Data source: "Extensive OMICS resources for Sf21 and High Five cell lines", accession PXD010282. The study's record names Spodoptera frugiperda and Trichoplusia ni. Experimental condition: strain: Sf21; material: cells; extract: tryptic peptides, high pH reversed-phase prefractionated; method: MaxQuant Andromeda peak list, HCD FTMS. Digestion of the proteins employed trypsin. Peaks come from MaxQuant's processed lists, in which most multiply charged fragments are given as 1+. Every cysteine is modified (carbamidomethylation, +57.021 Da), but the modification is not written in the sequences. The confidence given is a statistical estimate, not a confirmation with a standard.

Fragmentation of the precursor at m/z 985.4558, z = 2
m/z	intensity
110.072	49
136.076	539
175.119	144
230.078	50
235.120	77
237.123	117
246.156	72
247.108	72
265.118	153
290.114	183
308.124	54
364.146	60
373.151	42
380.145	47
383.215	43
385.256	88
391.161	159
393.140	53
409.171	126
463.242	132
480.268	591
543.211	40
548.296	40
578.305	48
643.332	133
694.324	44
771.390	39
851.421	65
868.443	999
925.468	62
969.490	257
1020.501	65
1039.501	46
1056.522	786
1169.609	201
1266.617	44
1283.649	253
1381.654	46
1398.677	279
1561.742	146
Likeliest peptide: GSYTYDNLSTPQYPHAR (very strong, 99%)
Mods: none
Theoretical neutral mass: 1968.8966 Da
Error: +0.2 ppm
Intensity explained: 93%
Bond coverage: 14 of 16
Precursor neutral mass: 1968.897 Da
Matched peaks:
mz,ion
175.119,y1 +R
246.156,y2 +A
383.215,y3 +H
480.268,y4 +P
643.332,y5 +Y
771.390,y6 +Q
868.443,y7 +P
969.490,y8 +T
1056.522,y9 +S
1169.609,y10 +L
1283.649,y11 +N
1398.677,y12 +D
1561.742,y13 +Y
308.124,b3 +GSY
409.171,b4 +T
463.242,y4-NH3
851.421,y7-NH3
1039.501,y9-NH3
1266.617,y11-NH3
1381.654,y12-NH3
290.114,b3-H2O
391.161,b4-H2O
230.078,int DN
235.120,int PH
237.123,int YT-CO
247.108,int YT-H2O
265.118,int YT
380.145,int TYD
393.140,int YDN
543.211,int YTYD
110.072,imm H
136.076,imm Y